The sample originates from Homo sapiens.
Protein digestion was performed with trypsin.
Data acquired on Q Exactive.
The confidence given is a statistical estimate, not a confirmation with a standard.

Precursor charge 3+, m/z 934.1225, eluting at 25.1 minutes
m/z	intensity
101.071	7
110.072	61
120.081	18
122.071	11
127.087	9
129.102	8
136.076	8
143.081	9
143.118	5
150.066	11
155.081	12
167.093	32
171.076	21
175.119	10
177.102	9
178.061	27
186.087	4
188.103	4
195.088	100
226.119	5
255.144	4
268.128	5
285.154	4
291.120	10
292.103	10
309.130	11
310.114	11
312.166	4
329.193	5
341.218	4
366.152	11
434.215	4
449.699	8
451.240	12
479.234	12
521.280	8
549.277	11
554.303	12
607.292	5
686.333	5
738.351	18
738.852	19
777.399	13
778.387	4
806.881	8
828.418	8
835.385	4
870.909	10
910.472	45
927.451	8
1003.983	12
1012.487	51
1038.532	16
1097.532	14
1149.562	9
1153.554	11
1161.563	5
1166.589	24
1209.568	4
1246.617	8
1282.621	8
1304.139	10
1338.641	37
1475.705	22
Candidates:
* GHNGLQGLP[Oxidation]GIAGHHGDQGAP[Oxidation]GSVGPAGPR (75%)
Assignments: y1 = 175.119; y3 = 329.193; y6 = 554.303; y10 = 910.472; y12 = 1038.532; y13 = 1166.589; y15 = 1338.641; y16 = 1475.705; y16 2+ = 738.351; y17 2+ = 806.881; y18 2+ = 835.385; y19 2+ = 870.909; y20 2+ = 927.451; y22 2+ = 1012.487; y24 2+ = 1097.532; y25 2+ = 1161.563; y27 2+ = 1246.617; b2 = 195.088; b3 = 309.130; b4 = 366.152; b5 = 479.234; b6 = 607.292; b8 = 777.399; y2-NH3 = 255.144; y3-NH3 = 312.166; y13-NH3 = 1149.562; b3-H2O = 291.120; b3-NH3 = 292.103; a2 = 167.093; a5 = 451.240; int GP-CO = 127.087; int P[Oxidation]G-CO = 143.081; int GP = 155.081; int P[Oxidation]G = 171.076; int QG = 186.087; int GPA = 226.119; int NGL = 285.154; int HGD = 310.114; int P[Oxidation]GIAGH = 549.277; Q immonium = 101.071; H immonium = 110.072; y16 2+ isotope = 738.852